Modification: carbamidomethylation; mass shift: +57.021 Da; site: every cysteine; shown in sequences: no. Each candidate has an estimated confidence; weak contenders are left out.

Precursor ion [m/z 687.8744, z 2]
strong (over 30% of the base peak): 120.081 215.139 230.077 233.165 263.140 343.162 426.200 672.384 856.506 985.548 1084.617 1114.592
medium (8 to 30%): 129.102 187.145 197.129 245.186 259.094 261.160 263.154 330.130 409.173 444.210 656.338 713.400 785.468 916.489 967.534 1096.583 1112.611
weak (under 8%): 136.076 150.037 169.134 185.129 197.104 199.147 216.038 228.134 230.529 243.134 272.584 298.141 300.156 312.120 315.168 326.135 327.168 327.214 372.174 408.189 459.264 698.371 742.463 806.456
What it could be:
- FIEEAIGRPVPF: very strong
Modifications: none | Chemical formula: C66H99N15O17 | Share of listed intensity explained: 70% | Order not shown by the fragments: F1-I2, G7-R8, P9-V10, P11-F12
Matched peaks:
y_10	1114.592
a_2	233.165
y_2	263.140
y_6	672.384
a_10	1084.617
y_8	856.506
y_9	985.548
imm. F	120.081
IE-CO internal	215.139
y_7	785.468
b_2	261.160
b_10	1112.611
EEA internal	330.130
y_10-H2O	1096.583
PV internal	197.129
y_9-H2O	967.534
EE internal	259.094
b_8	916.489
IE internal	243.134
IGR internal	327.214
EEA-H2O internal	312.120
PV-CO internal	169.134
y_4	459.264
AI internal	185.129
IEE internal	372.174

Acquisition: The sample was obtained from Caenorhabditis elegans. The sample: strain: syp-4::ha(ie29); gfp::cosa-1(meIs8); genotype: HA-tagged SYP-4, GFP-tagged COSA-1; material: meiotic nuclei from germline; time: young adult (48 hours after L1); medium: peptone-enriched nematode growth medium with E. coli OP50; treatment: bait: anti-HA antibody (SYP-4::HA); extract: anti-HA immunoprecipitation, in-gel digestion. Digestion: chymotrypsin.